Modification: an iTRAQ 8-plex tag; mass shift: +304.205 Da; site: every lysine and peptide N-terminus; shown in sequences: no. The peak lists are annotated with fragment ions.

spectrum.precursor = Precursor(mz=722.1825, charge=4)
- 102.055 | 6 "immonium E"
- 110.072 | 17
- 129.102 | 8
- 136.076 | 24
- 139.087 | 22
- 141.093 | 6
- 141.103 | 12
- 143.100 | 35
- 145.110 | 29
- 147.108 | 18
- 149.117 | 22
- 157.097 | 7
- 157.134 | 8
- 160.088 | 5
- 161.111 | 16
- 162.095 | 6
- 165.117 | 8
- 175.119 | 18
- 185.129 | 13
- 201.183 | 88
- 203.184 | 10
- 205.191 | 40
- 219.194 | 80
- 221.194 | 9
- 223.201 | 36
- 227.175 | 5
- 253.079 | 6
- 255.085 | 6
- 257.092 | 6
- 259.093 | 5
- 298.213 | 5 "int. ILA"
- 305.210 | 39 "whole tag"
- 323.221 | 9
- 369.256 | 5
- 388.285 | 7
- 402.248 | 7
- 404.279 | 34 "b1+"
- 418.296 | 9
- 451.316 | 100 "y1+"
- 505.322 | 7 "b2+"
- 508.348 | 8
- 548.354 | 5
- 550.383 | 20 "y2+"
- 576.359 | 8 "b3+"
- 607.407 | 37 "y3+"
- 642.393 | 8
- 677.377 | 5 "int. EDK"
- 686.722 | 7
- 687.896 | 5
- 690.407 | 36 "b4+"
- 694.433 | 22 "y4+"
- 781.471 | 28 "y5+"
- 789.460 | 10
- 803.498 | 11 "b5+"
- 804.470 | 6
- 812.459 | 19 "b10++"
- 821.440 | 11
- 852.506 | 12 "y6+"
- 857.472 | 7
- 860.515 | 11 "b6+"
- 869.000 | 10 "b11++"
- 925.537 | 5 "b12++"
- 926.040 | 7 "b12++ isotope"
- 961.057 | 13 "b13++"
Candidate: VTANLGSEDKILALASSGVK
Confidence: almost certain, 99%
Molecular formula: C106[13C]21H221N32[15N]3O39; Theoretical neutral mass: 2884.7002 Da; Precursor error: +0.3 ppm; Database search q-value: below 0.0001; Protein: Leucine zipper and CTNNBIP1 domain containing (A0A3Q1GAZ2); Residues: 167-186; Organism: Acanthochromis polyacanthus; Observed mass: 2884.701 Da; Residues the ladder does not order: S7-K10

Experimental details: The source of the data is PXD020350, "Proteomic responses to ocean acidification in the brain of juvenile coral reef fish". Sample origin: Acanthochromis polyacanthus. Recorded for this sample: material: whole brain; time: juvenile, 5 weeks old; extract: protein, tryptic peptides, SCX fractionated; mixed channels: control and elevated CO2 (short-term, long-term, inter-generational) for sensitive and tolerant parental phenotypes. Proteins were cut into peptides with trypsin. Instrument for these spectra: Q Exactive HF.